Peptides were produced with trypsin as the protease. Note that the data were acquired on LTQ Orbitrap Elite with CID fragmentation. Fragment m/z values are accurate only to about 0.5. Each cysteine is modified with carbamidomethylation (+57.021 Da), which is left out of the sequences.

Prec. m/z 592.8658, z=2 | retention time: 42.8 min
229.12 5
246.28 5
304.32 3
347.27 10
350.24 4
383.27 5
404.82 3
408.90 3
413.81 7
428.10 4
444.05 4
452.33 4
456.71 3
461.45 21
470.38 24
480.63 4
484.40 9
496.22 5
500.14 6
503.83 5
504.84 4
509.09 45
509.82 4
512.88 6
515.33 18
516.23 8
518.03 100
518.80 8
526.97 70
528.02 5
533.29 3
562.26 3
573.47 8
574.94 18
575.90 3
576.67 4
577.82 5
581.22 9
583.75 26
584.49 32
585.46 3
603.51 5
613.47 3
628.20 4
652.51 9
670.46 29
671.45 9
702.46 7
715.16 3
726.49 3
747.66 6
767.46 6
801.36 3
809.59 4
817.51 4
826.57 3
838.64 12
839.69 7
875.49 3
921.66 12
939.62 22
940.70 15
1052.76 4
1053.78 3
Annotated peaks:
y2 +LN 246.28
y3 +T 347.27
b8 838.64
b9 +T 939.62
b9^2 470.38
b10 +L 1052.76
b10^2 526.97
y2-NH3 229.12
b9-H2O 921.66
b10-H2O^2 518.03
precursor-H2O^2 583.75
b8 13C 839.69
b9 13C 940.70
b10 13C 1053.78
Suggested sequence: ALIKTTLPTLN - 45%